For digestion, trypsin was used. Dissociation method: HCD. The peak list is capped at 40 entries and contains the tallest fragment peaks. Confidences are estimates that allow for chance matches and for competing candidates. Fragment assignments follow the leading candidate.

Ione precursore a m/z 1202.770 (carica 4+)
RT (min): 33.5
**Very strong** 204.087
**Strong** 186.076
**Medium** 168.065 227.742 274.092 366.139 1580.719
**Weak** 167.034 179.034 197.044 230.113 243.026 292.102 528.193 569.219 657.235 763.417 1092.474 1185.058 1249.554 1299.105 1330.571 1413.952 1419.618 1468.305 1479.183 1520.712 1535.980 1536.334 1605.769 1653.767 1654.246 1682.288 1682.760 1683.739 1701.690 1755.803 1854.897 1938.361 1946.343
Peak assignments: no ion series assigned
Top candidate: none found